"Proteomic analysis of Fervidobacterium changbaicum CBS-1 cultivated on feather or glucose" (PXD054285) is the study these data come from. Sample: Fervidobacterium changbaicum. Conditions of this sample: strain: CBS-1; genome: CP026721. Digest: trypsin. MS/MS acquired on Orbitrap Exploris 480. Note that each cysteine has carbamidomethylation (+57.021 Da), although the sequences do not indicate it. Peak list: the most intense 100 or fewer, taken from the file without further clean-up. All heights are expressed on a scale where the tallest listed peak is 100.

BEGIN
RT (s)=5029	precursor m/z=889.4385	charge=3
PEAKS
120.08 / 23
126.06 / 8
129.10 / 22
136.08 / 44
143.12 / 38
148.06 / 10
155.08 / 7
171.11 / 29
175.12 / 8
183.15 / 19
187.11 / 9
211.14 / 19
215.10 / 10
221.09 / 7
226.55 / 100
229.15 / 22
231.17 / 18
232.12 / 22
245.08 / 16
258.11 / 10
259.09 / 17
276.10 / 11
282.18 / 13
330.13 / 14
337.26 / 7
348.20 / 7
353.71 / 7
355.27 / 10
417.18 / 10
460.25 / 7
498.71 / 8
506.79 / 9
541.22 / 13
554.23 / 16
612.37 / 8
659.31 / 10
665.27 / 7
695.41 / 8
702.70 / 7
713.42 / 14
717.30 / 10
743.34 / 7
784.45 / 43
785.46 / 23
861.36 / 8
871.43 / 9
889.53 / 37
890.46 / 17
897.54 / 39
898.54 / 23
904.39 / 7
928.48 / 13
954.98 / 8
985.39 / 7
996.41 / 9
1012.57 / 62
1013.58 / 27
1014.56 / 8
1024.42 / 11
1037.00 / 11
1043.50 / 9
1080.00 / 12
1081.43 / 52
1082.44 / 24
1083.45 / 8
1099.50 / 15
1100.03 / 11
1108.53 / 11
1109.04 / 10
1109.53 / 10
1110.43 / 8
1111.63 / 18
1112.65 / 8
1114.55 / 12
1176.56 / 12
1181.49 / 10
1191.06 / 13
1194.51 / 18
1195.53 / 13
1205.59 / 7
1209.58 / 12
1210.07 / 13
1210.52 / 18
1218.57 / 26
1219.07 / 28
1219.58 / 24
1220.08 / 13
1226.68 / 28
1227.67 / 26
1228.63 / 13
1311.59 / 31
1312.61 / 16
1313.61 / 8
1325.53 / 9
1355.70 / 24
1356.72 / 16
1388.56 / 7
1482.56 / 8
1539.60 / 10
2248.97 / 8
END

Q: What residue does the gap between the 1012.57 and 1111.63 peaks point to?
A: The two peaks differ by 99.06; this matches valine (V), residue mass 99.07.

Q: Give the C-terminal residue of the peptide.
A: V = valine.

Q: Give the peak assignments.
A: 231.17 = y2, 1311.59 = y12, 355.27 = b3, 612.37 = b5, 713.42 = b6, 784.45 = b7, 897.54 = b8, 1012.57 = b9, 506.79 = b9++, 1111.63 = b10, 1226.68 = b11, 1355.70 = b12, 954.98 = b17++, 1080.00 = b19++, 1108.53 = b20++, 1218.57 = b22++, 337.26 = b3-H2O, 695.41 = b6-H2O, 348.20 = b6-H2O++, 1099.50 = b20-H2O++, 1100.03 = b20-NH3++, 1209.58 = b22-H2O++, 1210.07 = b22-NH3++, 330.13 = int DVD, 417.18 = int PGFD, 554.23 = int PGFDH, 717.30 = int PGFDHY, 120.08 = immonium F, 136.08 = immonium Y, 785.46 = b7 M+1, 898.54 = b8 M+1, 1013.58 = b9 M+1, 1219.07 = b22++ M+1

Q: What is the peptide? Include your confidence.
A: KLIEQTAIDVDEPGFDHYSGYGLV
Conf.: secure
Other contenders: none

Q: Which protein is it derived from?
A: Peptidase S8 (CBS1_04240, A0ABX5QRB4), residues 430 to 453.

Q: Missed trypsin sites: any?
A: Number missed: 1, directly after K1.